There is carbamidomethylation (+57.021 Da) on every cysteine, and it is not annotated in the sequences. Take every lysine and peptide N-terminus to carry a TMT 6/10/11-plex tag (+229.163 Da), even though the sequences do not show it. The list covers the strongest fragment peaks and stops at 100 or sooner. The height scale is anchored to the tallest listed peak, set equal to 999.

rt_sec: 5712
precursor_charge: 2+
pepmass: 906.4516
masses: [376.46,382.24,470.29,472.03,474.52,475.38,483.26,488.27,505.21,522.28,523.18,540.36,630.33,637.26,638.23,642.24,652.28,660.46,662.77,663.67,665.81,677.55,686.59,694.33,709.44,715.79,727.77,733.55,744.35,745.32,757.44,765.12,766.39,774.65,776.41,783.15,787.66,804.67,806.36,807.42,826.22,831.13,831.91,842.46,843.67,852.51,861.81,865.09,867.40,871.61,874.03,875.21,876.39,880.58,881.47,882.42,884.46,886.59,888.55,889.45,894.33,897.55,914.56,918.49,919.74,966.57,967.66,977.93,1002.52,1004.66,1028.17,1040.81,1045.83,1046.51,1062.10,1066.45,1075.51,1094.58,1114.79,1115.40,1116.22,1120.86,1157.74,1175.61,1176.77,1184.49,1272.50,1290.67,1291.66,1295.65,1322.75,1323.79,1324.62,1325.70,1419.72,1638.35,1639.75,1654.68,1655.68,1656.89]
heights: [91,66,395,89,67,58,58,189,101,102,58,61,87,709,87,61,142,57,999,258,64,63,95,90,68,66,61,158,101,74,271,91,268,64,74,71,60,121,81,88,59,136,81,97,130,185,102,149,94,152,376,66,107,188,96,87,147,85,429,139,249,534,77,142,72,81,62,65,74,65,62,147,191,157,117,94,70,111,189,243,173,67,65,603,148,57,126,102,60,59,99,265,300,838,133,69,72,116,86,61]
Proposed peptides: {"YEDEQSLNSTLQR": "99%"}
Molecular formula: C73[13C]4H123N20[15N]O29
Mass error: -0.8 ppm
Bond coverage: 7 of 12
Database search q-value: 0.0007
Protein's organism: Homo sapiens
Residues whose order the peaks leave open: S6-L7, N8-S9, T10-R13
Fragment ions: b2 at 522.28; b3 at 637.26; b3 isotope at 638.23; b4 at 766.39; b5-H2O at 876.39; b5 at 894.33; precursor-H2O²⁺ at 897.55; y8 at 918.49; y9 at 1046.51; a7 at 1066.45; b7 at 1094.58; y10 at 1175.61; y10 isotope at 1176.77; y11 at 1290.67; y11 isotope at 1291.66; b9 at 1295.65; y12 at 1419.72

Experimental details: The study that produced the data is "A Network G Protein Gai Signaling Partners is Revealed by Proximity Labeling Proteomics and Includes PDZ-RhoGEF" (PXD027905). Material from Homo sapiens was analysed. The peptides come from proteins digested with trypsin. Data were collected with CID fragmentation on Orbitrap Fusion. Fragment m/z values are accurate only to about 0.5.